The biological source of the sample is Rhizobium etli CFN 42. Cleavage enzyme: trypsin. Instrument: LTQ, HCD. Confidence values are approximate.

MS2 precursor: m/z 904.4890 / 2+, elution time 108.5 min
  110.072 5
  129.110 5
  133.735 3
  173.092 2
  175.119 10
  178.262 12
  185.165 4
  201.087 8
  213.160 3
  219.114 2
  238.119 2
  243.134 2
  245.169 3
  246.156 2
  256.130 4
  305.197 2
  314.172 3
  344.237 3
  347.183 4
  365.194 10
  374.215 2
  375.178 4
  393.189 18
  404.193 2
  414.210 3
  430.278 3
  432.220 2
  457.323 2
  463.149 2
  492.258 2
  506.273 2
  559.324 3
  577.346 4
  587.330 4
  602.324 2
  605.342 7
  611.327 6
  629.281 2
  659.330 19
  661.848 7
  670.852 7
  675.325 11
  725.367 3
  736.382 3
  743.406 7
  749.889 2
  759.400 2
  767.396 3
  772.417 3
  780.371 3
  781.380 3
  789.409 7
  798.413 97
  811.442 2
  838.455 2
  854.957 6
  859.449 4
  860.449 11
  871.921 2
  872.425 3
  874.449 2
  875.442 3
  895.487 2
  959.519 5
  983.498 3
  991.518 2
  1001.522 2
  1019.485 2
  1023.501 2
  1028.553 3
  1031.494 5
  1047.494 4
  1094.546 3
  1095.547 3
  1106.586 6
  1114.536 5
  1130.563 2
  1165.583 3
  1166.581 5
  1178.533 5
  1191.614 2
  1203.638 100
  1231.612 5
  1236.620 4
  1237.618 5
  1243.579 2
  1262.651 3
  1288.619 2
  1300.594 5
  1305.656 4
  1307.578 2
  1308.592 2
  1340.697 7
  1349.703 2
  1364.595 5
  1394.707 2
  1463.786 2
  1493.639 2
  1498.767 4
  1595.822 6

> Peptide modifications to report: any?
No, none to report.

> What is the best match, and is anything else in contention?
#1 VLPGTHPFVTAEEAAIR (confidence 0.99)

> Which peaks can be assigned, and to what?
y1 175.119
y4 430.278
y5 559.324
y7 759.400
y8 860.449
y9 959.519
y10 1106.586
y11 1203.638
y11++ 602.324
y12 1340.697
y12++ 670.852
y14 1498.767
y14++ 749.889
y15 1595.822
y15++ 798.413
y16++ 854.957
b2 213.160
b6 605.342
b14++ 725.367
y12-H2O++ 661.848
y15-H2O++ 789.409
b6-H2O 587.330
a2 185.165
a6 577.346
prec-H2O++ 895.487
int. TA 173.092
int. AE 201.087
int. PGT-H2O 238.119
int. PGT 256.130
int. PGTH 393.189
immonium H 110.072

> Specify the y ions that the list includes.
y1, y4, y5, y7, y8, y9, y10, y11, y12, y14, y15 and y16.